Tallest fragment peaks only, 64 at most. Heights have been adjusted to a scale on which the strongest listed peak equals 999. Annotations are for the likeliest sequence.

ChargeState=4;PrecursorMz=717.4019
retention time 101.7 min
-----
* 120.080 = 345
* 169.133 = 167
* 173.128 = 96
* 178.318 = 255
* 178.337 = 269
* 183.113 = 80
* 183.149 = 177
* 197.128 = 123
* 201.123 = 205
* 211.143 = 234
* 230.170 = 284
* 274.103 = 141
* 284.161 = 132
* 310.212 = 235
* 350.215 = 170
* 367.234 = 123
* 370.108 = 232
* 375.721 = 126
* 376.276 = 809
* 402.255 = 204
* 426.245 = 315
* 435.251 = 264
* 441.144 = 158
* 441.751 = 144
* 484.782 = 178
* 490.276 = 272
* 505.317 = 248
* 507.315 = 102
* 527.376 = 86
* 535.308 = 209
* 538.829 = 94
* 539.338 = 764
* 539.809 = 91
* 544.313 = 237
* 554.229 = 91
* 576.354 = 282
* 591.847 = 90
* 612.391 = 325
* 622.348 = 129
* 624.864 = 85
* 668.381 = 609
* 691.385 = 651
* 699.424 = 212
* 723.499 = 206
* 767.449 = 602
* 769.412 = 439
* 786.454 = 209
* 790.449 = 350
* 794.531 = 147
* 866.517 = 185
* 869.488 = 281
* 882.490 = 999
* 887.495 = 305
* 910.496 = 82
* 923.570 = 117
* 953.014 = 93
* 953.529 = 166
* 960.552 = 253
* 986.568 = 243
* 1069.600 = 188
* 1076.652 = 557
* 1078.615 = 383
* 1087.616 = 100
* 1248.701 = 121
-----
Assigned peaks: y1+ = 376.276 | y2+ = 539.338 | y3+ = 668.381 | y4+ = 767.449 | y5+ = 866.517 | y7+ = 1076.652 | y7++ = 538.829 | b2+ = 402.255 | b4+ = 612.391 | b5+ = 699.424 | b6+ = 786.454 | b7+ = 887.495 | b8+ = 986.568 | b9+ = 1087.616 | b7-H2O+ = 869.488 | b9-H2O+ = 1069.600 | SAD internal = 274.103 | VPL internal = 310.212 | cleaved tag = 230.170
ID: (tmt)-ATPLSSTVTLSMSADVPLVVEYK(tmt), firm
Formula: C123[13C]8H218N26[15N]2O40S
Theoretical neutral mass: 2865.5815 Da
Matched intensity: 39%
Cleavages seen: 13 of 22
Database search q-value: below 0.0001
From protein: Proliferating cell nuclear antigen (PCNA, P12004)
Location: 218-240
Protein's organism: Homo sapiens
Measured neutral mass: 2865.578 Da
Order not shown by the fragments: A1-T2, P3-L4, L10-V16, P17-L18

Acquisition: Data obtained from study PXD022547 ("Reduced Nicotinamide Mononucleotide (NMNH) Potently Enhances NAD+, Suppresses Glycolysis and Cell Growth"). Taxonomy: Homo sapiens. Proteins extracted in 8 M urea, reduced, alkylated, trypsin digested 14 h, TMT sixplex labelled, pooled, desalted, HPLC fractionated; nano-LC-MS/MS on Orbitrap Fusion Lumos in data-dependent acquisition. The protease used was trypsin. Instrument: Orbitrap Fusion Lumos (fragmentation by HCD).